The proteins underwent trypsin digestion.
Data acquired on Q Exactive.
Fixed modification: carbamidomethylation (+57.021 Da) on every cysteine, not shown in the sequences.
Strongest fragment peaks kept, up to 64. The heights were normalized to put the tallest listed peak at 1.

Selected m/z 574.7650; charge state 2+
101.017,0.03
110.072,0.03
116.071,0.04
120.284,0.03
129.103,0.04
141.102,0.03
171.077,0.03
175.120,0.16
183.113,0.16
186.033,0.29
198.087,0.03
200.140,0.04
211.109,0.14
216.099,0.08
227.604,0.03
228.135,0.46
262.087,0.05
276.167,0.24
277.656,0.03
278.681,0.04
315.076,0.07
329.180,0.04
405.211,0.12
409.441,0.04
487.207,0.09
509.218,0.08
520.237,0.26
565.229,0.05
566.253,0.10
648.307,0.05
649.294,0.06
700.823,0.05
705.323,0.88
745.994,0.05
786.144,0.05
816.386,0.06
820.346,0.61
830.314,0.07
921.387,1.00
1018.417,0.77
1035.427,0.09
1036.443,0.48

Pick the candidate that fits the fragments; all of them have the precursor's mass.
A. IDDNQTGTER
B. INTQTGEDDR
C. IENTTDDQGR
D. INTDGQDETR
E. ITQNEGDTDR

INTDGQDETR, candidate D. Count of matched b and y ions: 3 for A, 6 for B, 2 for C, 11 for D and 2 for E.

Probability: 99%
Fragment annotation: y_1 (175.120); NT-H2O internal (198.087); a_2 (200.140); b_2-NH3 (211.109); NT internal (216.099); b_2 (228.135); y_2 (276.167); b_3 (329.180); y_3 (405.211); y_9-H2O^2+ (509.218); y_4 (520.237); precursor-NH3^2+ (566.253); y_5 (648.307); y_6 (705.323); y_7 (820.346); y_8 (921.387); y_9-NH3 (1018.417); y_9 (1035.427)